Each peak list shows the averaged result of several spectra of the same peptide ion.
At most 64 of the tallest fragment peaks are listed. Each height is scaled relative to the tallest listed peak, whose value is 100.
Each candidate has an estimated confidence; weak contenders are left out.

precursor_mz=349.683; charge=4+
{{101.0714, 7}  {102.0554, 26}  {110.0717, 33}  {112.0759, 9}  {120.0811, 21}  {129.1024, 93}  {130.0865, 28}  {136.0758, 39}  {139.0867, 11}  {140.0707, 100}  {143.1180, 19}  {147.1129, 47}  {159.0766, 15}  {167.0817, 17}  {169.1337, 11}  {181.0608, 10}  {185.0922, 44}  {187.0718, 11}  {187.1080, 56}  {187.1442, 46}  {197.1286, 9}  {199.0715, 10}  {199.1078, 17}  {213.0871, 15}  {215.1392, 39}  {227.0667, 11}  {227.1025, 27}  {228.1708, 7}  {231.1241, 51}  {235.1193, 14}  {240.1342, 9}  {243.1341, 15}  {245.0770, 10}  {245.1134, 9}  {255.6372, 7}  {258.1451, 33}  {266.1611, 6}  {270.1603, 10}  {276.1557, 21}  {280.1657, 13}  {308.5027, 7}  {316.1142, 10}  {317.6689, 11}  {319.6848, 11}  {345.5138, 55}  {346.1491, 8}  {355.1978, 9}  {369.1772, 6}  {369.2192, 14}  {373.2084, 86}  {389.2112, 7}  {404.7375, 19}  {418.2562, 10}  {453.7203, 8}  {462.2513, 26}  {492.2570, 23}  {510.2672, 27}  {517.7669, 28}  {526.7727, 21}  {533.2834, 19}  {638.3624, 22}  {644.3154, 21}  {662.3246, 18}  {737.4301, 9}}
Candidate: ETLEDAVKHPEK
Assignment confidence: near certain, 99%
Modifications: none; Calculated monoisotopic mass: 1394.7042 Da; Intensity explained: 63%; Backbone bonds with an ion: 10 of 11; Protein match: Autonomous glycyl radical cofactor (grcA, P68066)
Peak assignments:
{{101.0714, 7} [?]  {102.0554, 26} [a1]  {110.0717, 33} [imm. H]  {112.0759, 9} [?]  {120.0811, 21} [?]  {129.1024, 93} [y1-18]  {130.0865, 28} [y1-17]  {136.0758, 39} [?]  {139.0867, 11} [?]  {140.0707, 100} [?]  {143.1180, 19} [?]  {147.1129, 47} [y1]  {159.0766, 15} [internal DA-28]  {167.0817, 17} [?]  {169.1337, 11} [?]  {181.0608, 10} [?]  {185.0922, 44} [?]  {187.0718, 11} [internal DA]  {187.1080, 56} [y3^2]  {187.1442, 46} [internal TL-28]  {197.1286, 9} [internal TL-18]  {199.0715, 10} [?]  {199.1078, 17} [internal PE-28]  {213.0871, 15} [b2-18]  {215.1392, 39} [internal TL]  {227.0667, 11} [internal ED-18]  {227.1025, 27} [internal PE]  {228.1708, 7} [internal VK]  {231.1241, 51} [?]  {235.1193, 14} [internal HP]  {240.1342, 9} [?]  {243.1341, 15} [internal LE]  {245.0770, 10} [internal ED]  {245.1134, 9} [?]  {255.6372, 7} [y4^2]  {258.1451, 33} [y2-18]  {266.1611, 6} [internal KH]  {270.1603, 10} [y7^3]  {276.1557, 21} [y2]  {280.1657, 13} [?]  {308.5027, 7} [y8^3]  {316.1142, 10} [internal EDA]  {317.6689, 11} [?]  {319.6848, 11} [y5^2]  {345.5138, 55} [?]  {346.1491, 8} [?]  {355.1978, 9} [y3-18]  {369.1772, 6} [?]  {369.2192, 14} [y6^2]  {373.2084, 86} [y3]  {389.2112, 7} [y10^3]  {404.7375, 19} [y7^2]  {418.2562, 10} [?]  {453.7203, 8} [?]  {462.2513, 26} [y8^2]  {492.2570, 23} [y4-18]  {510.2672, 27} [y4]  {517.7669, 28} [y9-18^2]  {526.7727, 21} [y9^2]  {533.2834, 19} [?]  {638.3624, 22} [y5]  {644.3154, 21} [?]  {662.3246, 18} [?]  {737.4301, 9} [y6]}

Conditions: Sample from Escherichia coli. The spectra were recorded with HCD fragmentation.